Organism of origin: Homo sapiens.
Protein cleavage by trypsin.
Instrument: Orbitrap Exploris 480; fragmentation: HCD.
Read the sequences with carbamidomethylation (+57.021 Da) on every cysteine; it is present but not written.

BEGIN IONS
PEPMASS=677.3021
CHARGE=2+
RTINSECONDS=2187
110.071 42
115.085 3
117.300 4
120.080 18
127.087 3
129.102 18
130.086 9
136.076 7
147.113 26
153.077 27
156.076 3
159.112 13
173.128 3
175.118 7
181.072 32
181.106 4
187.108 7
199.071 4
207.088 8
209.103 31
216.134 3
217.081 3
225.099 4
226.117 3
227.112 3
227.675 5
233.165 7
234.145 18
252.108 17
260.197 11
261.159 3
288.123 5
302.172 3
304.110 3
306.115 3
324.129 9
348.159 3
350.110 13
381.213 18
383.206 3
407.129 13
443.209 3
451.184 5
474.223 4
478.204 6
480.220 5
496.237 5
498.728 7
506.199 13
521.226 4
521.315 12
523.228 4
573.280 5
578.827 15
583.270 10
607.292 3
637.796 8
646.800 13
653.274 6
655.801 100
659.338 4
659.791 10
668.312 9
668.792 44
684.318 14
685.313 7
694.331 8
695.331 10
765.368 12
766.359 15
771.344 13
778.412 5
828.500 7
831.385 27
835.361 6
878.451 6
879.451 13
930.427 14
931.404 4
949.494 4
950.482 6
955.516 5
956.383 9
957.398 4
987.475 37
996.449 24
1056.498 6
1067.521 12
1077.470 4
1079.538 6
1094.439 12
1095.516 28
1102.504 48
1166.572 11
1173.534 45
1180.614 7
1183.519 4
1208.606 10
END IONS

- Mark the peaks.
  1102.504 [y(10)], 1173.534 [y(11)], 668.792 [p-NH3 2+], 110.071 [imm H], 987.475 [y(9)], 181.072 [b(1)], 153.077 [a(1)], 831.385 [y(7)], 147.113 [y(1)], 234.145 [y(2)], 129.102 [y(1)-H2O], 381.213 [y(3)], 120.080 [imm F], 252.108 [b(2)], 684.318 [y(6)], 771.344 [b(7)], 583.270 [y(5)], 130.086 [y(1)-NH3], 451.184 [internal-FTSD], 496.237 [y(4)], 523.228 [b(5)], 216.134 [y(2)-H2O]

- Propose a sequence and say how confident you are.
  (carb)-HADGVFTSDFSK
Est. probability: 0.90
Also possible: none found

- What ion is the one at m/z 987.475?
  Ion y(9) is the peak at m/z 987.475: the last 9 residues (GVFTSDFSK), charge 1+.

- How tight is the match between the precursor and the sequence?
  theoretical_mz=677.3071; error=-7.4 ppm.

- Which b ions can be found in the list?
  b1, b2, b5 and b7.